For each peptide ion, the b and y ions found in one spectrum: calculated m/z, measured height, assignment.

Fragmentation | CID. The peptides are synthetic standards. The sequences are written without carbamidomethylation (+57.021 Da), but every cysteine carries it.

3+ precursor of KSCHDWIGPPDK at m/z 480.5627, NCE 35
147.11 : 2 "y1" / 180.10 : 1 "y3^2" / 216.13 : 1 "b2" / 228.63 : 3 "y4^2" / 257.12 : 3 "b4^2" /
257.14 : 3 "y5^2" / 262.14 : 2 "y2" / 313.68 : 3 "y6^2" / 314.63 : 10 "b5^2" / 359.19 : 6 "y3" /
376.16 : 1 "b3" / 406.72 : 8 "y7^2" / 407.67 : 41 "b6^2" / 456.25 : 31 "y4" / 464.21 : 83 "b7^2" /
464.23 : 83 "y8^2" / 492.72 : 12 "b8^2" / 513.22 : 100 "b4" / 513.27 : 100 "y5" / 532.76 : 2 "y9^2" /
541.25 : 3 "b9^2" / 589.77 : 2 "b10^2" / 612.78 : 3 "y10^2" / 626.35 : 39 "y6" / 628.25 : 13 "b5" /
647.29 : 27 "b11^2" / 656.29 : 41 "y11^2" / 812.43 : 10 "y7" / 814.33 : 8 "b6" / 927.41 : 7 "b7" /
927.46 : 7 "y8" / 984.44 : 1 "b8" / 1064.52 : 1 "y9"

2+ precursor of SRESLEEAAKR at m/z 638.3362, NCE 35
244.14 : 10 "b2" / 287.15 : 2 "b5^2" / 303.21 : 5 "y2" / 352.19 : 1 "y6^2" / 373.18 : 10 "b3" /
374.25 : 5 "y3" / 416.20 : 1 "b7^2" / 445.29 : 46 "y4" / 452.25 : 3 "y8^2" / 460.22 : 3 "b4" /
487.23 : 4 "b9^2" / 516.77 : 4 "y9^2" / 551.28 : 1 "b10^2" / 573.30 : 10 "b5" / 574.33 : 36 "y5" /
594.82 : 7 "y10^2" / 702.34 : 35 "b6" / 703.37 : 24 "y6" / 816.46 : 8 "y7" / 831.38 : 47 "b7" /
902.42 : 11 "b8" / 903.49 : 29 "y8" / 973.46 : 28 "b9" / 1032.53 : 34 "y9" / 1101.55 : 100 "b10"

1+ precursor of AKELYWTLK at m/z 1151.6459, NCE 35
329.18 : 1 "b3" / 361.24 : 2 "y3" / 442.27 : 4 "b4" / 547.32 : 22 "y4" / 605.33 : 10 "b5" /
710.39 : 21 "y5" / 791.41 : 43 "b6" / 823.47 : 24 "y6" / 892.46 : 39 "b7" / 952.51 : 15 "y7" /
1005.54 : 100 "b8" / 1080.61 : 2 "y8"

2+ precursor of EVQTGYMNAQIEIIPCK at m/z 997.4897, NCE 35
307.14 : 3 "y2" / 357.18 : 2 "b3" / 404.20 : 100 "y3" / 458.22 : 2 "b4" / 515.25 : 2 "b5" /
517.28 : 26 "y4" / 536.30 : 1 "y9^2" / 593.32 : 1 "y10^2" / 630.36 : 6 "y5" / 678.31 : 6 "b6" /
740.37 : 1 "y12^2" / 759.41 : 16 "y6" / 809.35 : 3 "b7" / 819.40 : 4 "y14^2" / 872.49 : 7 "y7" /
883.43 : 13 "y15^2" / 923.39 : 3 "b8" / 1000.55 : 1 "y8" / 1071.59 : 8 "y9" / 1122.49 : 3 "b10" /
1185.63 : 15 "y10" / 1235.57 : 10 "b11" / 1316.67 : 17 "y11" / 1364.62 : 6 "b12" / 1477.70 : 15 "b13" /
1479.73 : 12 "y12" / 1536.75 : 5 "y13" / 1590.78 : 61 "b14" / 1637.80 : 4 "y14" / 1687.84 : 1 "b15" /
1765.86 : 1 "y15" / 1847.87 : 1 "b16"